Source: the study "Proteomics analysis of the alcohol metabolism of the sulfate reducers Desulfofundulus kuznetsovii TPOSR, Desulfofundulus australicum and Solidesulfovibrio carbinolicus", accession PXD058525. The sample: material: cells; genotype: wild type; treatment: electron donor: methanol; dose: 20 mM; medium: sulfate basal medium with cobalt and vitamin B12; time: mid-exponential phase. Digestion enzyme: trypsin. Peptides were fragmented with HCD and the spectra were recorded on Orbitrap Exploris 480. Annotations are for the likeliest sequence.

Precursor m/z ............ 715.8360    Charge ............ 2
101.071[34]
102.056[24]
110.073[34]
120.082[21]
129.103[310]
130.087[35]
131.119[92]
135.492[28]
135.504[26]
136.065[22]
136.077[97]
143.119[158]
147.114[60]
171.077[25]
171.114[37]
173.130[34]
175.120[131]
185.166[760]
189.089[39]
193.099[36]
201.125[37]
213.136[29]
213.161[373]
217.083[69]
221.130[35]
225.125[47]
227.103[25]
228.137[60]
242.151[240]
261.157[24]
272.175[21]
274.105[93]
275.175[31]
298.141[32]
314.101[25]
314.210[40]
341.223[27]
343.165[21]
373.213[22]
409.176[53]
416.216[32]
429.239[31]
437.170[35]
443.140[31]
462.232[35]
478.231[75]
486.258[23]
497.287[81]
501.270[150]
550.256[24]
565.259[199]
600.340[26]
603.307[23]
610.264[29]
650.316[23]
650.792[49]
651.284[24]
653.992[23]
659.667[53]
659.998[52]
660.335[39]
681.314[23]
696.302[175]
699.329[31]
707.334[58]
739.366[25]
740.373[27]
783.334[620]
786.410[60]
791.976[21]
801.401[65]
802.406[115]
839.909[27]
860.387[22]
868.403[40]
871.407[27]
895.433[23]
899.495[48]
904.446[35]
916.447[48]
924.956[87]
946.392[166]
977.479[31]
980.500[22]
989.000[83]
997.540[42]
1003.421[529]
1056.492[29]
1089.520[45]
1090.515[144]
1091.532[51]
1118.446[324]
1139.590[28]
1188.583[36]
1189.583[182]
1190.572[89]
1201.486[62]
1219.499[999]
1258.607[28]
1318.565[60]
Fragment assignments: y1 at 147.114; y3 at 275.175; y5 at 501.270; y6 at 600.340; y8 at 786.410; y9 at 899.495; b2 at 217.083; y1-H2O at 129.103; y1-NH3 at 130.087; b3-H2O at 314.101; b4-H2O at 443.140; a1 at 102.056; a2 at 189.089; parent-NH3^2 at 707.334
Candidate peptides: {"ESDEALDAVPEAGK": 0.90}
PTMs: none
Theoretical neutral mass: 1429.6573 Da
Error: +0.1 ppm
Matched intensity: 11%
Backbone bonds with an ion: 7 of 13
Precursor neutral mass: 1429.657 Da